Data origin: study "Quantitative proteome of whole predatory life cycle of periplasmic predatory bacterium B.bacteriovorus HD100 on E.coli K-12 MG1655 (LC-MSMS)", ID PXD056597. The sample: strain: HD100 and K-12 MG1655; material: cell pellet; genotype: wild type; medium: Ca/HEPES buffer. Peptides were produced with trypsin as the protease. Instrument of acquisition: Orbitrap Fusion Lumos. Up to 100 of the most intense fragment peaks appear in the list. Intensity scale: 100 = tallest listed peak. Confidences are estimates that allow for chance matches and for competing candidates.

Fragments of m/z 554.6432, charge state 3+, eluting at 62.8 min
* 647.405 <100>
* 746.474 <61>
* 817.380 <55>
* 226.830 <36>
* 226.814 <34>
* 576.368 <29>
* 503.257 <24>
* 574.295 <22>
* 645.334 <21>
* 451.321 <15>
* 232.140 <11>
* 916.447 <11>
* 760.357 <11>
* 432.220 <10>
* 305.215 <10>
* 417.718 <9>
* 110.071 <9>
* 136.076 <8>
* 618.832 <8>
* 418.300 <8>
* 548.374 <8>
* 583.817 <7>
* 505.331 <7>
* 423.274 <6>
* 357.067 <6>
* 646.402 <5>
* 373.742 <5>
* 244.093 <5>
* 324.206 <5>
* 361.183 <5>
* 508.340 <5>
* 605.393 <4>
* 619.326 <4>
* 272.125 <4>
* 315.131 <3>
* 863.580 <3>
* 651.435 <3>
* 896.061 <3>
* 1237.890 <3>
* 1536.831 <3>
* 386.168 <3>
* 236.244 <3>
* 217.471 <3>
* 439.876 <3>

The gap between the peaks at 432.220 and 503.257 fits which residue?
The two peaks differ by 71.037; this matches alanine (A), residue mass 71.037.

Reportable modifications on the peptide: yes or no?
Yes, it bears a TMTpro tag on the N-terminus.

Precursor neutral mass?
Neutral mass: 1660.908 Da; formula: (m/z − 1.00728) × 3.

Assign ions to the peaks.
b4 (647.405) | b5 (746.474) | y9 (817.380) | b3 (576.368) | y5 (503.257) | y6 (574.295) | y7 (645.334) | y2 (232.140) | y10 (916.447) | y8 (760.357) | y4 (432.220) | whole tag (305.215) | b1 (418.300) | a3 (548.374) | b2 (505.331) | internal GDA (244.093) | y3 (361.183) | internal VGD (272.125) | internal GDAA (315.131)

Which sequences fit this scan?
(tmtpro)-LSAAVVGDAAAAEGR
Estimated confidence: 99%

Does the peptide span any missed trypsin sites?
Missed cleavages: none.

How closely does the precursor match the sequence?
Against the calculated m/z of 554.6429, the error is +0.5 ppm.

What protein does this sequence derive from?
TolB protein (Bd0632, Q6MQ52), residues 904 to 918.

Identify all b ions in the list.
b1, b2, b3, b4 and b5.